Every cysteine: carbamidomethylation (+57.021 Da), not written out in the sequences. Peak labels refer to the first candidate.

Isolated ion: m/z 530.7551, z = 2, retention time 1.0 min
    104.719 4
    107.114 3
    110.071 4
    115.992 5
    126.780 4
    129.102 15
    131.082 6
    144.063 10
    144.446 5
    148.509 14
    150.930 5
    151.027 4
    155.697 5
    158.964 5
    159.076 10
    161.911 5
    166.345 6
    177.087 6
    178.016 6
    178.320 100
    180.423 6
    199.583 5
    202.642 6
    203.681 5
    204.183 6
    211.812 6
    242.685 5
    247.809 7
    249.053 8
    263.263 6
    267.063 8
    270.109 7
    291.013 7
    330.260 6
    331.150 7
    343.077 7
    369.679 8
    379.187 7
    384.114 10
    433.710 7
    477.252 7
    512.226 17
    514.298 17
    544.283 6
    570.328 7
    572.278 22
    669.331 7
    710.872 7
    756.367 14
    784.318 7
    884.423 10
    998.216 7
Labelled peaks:
- 177.087: y2 +GT
- 159.076: b2 +AS
- 572.278: b5 +RQE
- 669.331: b6 +P
- 756.367: b7 +S
- 884.423: b8 +Q
- 369.679: b7-H2O²⁺
- 433.710: b8-H2O²⁺
- 131.082: a2
- 544.283: a5
ID: ASRQEPSQGT - 99%
Molecular formula: C41H69N15O18; Monoisotopic mass: 1059.4945 Da; Matched intensity: 20%; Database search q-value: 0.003; Precursor neutral mass: 1059.496 Da; Stretches of unproven order: A1-S2, R3-E5, G9-T10

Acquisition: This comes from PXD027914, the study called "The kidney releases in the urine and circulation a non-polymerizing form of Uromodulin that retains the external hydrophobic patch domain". Species: Homo sapiens. Conditions of this sample: method: Orbitrap Fusion Lumos, chymotrypsin digest, EThcD. Enzymatic digestion was performed using chymotrypsin. Fragmentation technique: HCD.